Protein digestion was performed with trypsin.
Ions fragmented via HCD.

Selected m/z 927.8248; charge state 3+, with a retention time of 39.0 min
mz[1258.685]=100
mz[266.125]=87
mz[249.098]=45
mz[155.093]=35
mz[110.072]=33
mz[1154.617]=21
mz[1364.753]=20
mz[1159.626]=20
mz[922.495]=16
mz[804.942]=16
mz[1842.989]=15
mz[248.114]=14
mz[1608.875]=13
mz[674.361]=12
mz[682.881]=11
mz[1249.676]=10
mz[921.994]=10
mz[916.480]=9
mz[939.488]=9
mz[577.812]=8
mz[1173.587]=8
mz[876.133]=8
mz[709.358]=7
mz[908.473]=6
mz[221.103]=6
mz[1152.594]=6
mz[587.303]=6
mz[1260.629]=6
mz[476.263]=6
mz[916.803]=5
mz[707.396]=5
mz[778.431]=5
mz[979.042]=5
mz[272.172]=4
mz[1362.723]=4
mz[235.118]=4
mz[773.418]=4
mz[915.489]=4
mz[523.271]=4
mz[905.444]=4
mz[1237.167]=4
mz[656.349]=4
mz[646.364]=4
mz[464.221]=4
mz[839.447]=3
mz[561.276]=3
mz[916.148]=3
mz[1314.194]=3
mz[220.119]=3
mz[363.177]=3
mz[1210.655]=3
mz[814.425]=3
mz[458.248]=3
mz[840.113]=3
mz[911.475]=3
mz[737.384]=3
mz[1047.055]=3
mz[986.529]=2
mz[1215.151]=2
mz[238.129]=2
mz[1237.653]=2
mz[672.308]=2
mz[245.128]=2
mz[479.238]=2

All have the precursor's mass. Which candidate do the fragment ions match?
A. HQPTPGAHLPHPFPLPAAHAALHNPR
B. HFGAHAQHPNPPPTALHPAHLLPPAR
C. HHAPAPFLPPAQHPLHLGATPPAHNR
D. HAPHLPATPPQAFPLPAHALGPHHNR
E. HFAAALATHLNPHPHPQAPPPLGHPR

Selected: A, HQPTPGAHLPHPFPLPAAHAALHNPR. Matched b and y ions per candidate: 27 for A, 0 for B, 0 for C, 1 for D and 1 for E.

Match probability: 0.99
Identified fragments: 272.172 y2 +PR, 523.271 y4 +HN, 707.396 y6 +AL, 778.431 y7 +A, 915.489 y8 +H, 458.248 y8 2+, 986.529 y9 +A, 1154.617 y11 +PA, 577.812 y11 2+, 1364.753 y13 +PL, 682.881 y13 2+, 1608.875 y15 +PF, 804.942 y15 2+, 1842.989 y17 +PH, 921.994 y17 2+, 1047.055 y19 2+ +HL, 1159.626 y22 2+ +PGA, 1258.685 y24 2+ +PT, 839.447 y24 3+, 266.125 b2 +HQ, 363.177 b3 +P, 464.221 b4 +T, 561.276 b5 +P, 939.488 b9, 1173.587 b11 +PH, 587.303 b11 2+, 709.358 b13 2+ +PF, 814.425 b15 2+ +PL, 674.361 y13-NH3 2+, 1249.676 y24-H2O 2+, 1314.194 y25-NH3 2+, 248.114 b2-H2O, 249.098 b2-NH3, 672.308 b7-NH3, 238.129 a2, 235.118 int PH, 245.128 int PF, 476.263 int PGAHL, 479.238 int PHPF, 110.072 immonium H, 922.495 y17 2+ 13C